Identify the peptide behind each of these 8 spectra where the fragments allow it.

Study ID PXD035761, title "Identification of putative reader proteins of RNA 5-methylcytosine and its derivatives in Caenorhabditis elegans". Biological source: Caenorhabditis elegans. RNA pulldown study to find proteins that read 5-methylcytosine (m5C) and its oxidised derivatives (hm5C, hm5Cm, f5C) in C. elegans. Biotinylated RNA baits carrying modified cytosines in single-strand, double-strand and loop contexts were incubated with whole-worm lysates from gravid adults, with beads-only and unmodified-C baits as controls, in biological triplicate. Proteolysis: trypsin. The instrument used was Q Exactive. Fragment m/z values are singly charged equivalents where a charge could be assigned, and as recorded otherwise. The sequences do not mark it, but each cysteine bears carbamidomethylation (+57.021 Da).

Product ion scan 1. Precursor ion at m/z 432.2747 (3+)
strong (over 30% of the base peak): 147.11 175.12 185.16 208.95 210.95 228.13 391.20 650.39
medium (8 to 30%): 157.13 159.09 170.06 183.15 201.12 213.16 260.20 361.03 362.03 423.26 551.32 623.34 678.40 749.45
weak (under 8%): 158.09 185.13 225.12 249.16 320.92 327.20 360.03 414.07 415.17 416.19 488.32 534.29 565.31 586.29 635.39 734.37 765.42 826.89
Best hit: unidentified

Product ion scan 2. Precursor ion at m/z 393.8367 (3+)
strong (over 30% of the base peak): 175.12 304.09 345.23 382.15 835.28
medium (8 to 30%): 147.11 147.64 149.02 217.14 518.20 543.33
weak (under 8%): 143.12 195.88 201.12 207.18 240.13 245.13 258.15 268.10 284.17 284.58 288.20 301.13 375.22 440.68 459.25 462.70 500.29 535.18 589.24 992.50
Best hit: no reliable match

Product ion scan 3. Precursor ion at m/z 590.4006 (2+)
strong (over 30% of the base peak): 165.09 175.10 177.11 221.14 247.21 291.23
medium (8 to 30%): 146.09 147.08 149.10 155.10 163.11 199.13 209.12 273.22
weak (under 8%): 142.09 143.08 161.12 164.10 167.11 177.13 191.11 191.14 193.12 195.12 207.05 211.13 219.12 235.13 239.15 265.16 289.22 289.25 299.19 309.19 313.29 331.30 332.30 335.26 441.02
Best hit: unidentified

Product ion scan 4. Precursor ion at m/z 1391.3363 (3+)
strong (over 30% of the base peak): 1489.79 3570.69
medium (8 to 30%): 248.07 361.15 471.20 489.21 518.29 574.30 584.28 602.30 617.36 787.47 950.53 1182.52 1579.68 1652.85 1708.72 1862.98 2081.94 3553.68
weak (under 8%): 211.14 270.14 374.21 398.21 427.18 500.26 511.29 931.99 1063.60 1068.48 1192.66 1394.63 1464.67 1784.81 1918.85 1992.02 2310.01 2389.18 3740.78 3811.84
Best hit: SCIAGLPPVEEHMTFNPNADEPLYPAEEIYGIVGSNLK - high
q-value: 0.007; Protein: Probable methylcrotonoyl-CoA carboxylase beta chain, mitochondrial (mccc-2, P34385); Species: Caenorhabditis elegans
Annotated peaks: 1489.79 (y14), 3570.69 (y32), 1862.98 (y17), 248.07 (b2), 617.36 (y6), 574.30 (a6), 950.53 (y9), 787.47 (y8), 1652.85 (y15), 602.30 (b6), 3553.68 (y32-NH3), 471.20 (b5-H2O), 584.28 (b6-H2O), 518.29 (y5), 489.21 (b5), 361.15 (b3), 1992.02 (y18), 2310.01 (b21), 211.14 (internal LP), 2389.18 (y22), 1192.66 (y11), 3740.78 (y34), 1063.60 (y10), 931.99 (y17++), 374.21 (internal PLY), 427.18 (internal PAEE), 3811.84 (y35)

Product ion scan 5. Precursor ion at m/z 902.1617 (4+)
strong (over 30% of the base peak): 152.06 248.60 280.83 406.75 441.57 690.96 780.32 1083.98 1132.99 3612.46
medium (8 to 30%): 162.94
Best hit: GGYDQGPPEEVVLVGVFSHQCQDDIVCNNTSGK - low
Annotated peaks: 780.32 (y7), 1132.99 (y20++)

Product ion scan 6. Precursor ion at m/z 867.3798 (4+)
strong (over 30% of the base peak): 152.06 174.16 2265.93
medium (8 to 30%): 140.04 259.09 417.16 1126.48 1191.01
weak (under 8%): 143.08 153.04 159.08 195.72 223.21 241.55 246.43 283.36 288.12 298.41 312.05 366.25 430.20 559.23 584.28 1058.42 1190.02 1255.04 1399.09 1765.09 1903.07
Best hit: AATGEEISAEELGGADLHCGESGVTDYYAHNDK - low
Annotated peaks: 2265.93 (y21), 417.16 (internal TGEE), 1126.48 (y9), 288.12 (internal TGE), 1190.02 (y22++), 143.08 (b2), 584.28 (y5), 430.20 (b5), 559.23 (b6)

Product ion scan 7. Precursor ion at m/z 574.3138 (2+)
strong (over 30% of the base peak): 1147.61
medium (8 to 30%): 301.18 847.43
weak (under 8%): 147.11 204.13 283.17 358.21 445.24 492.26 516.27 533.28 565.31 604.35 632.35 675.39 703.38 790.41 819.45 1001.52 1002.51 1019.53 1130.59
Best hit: RYVNVASGPGK - very high
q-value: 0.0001; Protein: Ubiquitin-like domain-containing protein (fau-1, Q18231); Species: Caenorhabditis elegans
Annotated peaks: 1147.61 (prec), 847.43 (b8), 301.18 (y3), 445.24 (y5), 703.38 (b6), 790.41 (b7), 358.21 (y4), 147.11 (y1), 565.31 (prec-H2O++), 819.45 (a8), 632.35 (b5), 204.13 (y2), 516.27 (y6), 675.39 (a6), 533.28 (b4), 283.17 (y3-H2O), 1001.52 (b10), 492.26 (b10-H2O++)

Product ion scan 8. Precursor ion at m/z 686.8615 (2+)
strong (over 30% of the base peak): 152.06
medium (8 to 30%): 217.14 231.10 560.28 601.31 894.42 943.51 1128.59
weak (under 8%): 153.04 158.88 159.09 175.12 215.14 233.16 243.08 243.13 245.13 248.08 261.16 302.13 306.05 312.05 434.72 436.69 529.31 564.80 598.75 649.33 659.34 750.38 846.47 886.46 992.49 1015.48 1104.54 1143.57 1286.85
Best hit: MIIEELDKPER - high
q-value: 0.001; Protein: Cytosolic carboxypeptidase 1 (ccpp-1, O76373); Species: Caenorhabditis elegans
Annotated peaks: 217.14 (a2), 1128.59 (y9), 245.13 (b2), 529.31 (y4), 564.80 (y9++), 175.12 (y1), 886.46 (y7), 434.72 (y7-H2O++)